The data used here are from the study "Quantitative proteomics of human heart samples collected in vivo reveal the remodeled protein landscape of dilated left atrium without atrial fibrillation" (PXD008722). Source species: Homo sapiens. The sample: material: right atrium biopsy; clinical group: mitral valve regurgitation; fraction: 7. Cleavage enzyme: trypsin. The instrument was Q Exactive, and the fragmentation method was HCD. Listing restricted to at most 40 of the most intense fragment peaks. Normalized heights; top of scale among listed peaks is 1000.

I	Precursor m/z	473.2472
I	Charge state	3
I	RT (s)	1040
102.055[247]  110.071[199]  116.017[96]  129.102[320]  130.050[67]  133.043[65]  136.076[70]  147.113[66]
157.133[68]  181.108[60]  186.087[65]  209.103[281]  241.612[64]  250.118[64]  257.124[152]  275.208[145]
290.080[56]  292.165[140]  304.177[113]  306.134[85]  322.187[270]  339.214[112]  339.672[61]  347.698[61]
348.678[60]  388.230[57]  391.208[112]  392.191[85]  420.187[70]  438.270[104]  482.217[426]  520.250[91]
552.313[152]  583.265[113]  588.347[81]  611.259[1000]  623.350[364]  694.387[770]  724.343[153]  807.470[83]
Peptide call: HAIC[Carbamidomethyl]EIAANYKK
Match confidence: very high, 99%
Theoretical neutral mass: 1416.7184 Da
Bond coverage: 10 of 11
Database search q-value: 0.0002
Protein match: Isoform 2 of Spectrin beta chain, erythrocytic (SPTB, P11277-2)
Position in protein: 2240-2251
Measured neutral mass: 1416.720 Da
Order taken from the database: H1-A2
Fragment ions:
| m/z | ion |
|---|---|
| 102.055 | imm(E) |
| 110.071 | imm(H) |
| 129.102 | y_1-H2O |
| 133.043 | imm(C(cam)) |
| 136.076 | imm(Y) |
| 147.113 | y_1 |
| 181.108 | a_2 |
| 186.087 | AN internal |
| 209.103 | b_2 |
| 241.612 | b_4(2+) |
| 257.124 | AAN internal |
| 275.208 | y_2 |
| 290.080 | C[Carbamidomethyl]E internal |
| 292.165 | YK internal |
| 304.177 | b_3-H2O |
| 306.134 | b_5(2+) |
| 322.187 | b_3 |
| 347.698 | y_6(2+) |
| 420.187 | AANY internal |
| 438.270 | y_3 |
| 482.217 | b_4 |
| 552.313 | y_4 |
| 583.265 | a_5 |
| 611.259 | b_5 |
| 623.350 | y_5 |
| 694.387 | y_6 |
| 724.343 | b_6 |
| 807.470 | y_7 |